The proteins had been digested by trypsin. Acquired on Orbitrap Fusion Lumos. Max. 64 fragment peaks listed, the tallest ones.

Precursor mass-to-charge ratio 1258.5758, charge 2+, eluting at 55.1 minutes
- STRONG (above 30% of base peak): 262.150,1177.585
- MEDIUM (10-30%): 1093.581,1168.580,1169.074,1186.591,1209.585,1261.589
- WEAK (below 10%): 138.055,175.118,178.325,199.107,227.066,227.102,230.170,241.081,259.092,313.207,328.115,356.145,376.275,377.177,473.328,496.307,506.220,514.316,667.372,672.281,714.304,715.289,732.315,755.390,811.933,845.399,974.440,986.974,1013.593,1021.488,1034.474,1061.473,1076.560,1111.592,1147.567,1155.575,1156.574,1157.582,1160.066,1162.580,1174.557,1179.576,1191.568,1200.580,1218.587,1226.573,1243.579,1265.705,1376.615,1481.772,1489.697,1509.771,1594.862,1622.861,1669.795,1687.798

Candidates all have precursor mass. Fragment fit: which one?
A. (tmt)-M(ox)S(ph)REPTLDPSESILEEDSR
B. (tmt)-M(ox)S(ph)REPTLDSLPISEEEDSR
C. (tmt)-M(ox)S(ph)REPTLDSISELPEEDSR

(C)

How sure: 0.95
Peak labels:
262.150: y2
1209.585: p-H3PO4²⁺
1261.589: y11
845.399: y7
230.170: cleaved tag
732.315: y6
1687.798: y15
1157.582: b8-H3PO4
1243.579: y11-H2O
175.118: y1
377.177: y3
986.974: y17²⁺
506.220: y4
1061.473: y9
715.289: y6-NH3
1376.615: y12
714.304: y6-H2O
356.145: int PEE
1489.697: y13
1669.795: y15-H2O
1226.573: p-CH4SO²⁺
974.440: y8
1174.557: y10